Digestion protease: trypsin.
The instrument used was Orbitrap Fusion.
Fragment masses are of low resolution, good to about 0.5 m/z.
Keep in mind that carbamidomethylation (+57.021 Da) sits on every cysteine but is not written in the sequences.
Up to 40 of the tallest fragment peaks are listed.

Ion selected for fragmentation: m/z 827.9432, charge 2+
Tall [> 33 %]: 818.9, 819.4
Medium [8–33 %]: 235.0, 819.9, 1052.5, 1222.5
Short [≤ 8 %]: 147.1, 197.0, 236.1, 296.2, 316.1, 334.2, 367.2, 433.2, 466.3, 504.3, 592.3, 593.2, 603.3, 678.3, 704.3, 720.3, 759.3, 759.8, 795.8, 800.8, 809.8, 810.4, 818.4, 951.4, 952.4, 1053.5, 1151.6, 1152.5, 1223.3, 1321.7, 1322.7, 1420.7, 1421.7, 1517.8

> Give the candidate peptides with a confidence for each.
HPVVAVTGSSGAGTSTVK
Estimated confidence: 99%
Competing matches: none close

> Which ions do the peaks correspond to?
818.9 precursor-H2O++; 235.0 b2+; 1052.5 y12+; 1222.5 y14+; 1420.7 y16+; 1421.7 y16+ isotope; 1321.7 y15+; 1151.6 y13+; 1053.5 y12+ isotope; 316.1 b3-H2O+; 951.4 y11+; 334.2 b3+; 759.3 y17++; 603.3 b6+; 720.3 y8+; 1223.3 y14+ isotope; 504.3 b5+; 1152.5 y13+ isotope; 433.2 b4+; 952.4 y11+ isotope; 592.3 y6+; 1322.7 y15+ isotope; 704.3 b7+; 1517.8 y17+; 147.1 y1+

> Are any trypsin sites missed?
Missed sites: 0.

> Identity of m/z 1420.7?
Ion: y16+. m/z: 1420.7. Corresponds to the last 16 residues (VVAVTGSSGAGTSTVK), charge 1+.

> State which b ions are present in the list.
b2, b3, b4, b5, b6 and b7.

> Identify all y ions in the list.
y1, y6, y8, y11, y12, y13, y14, y15, y16 and y17.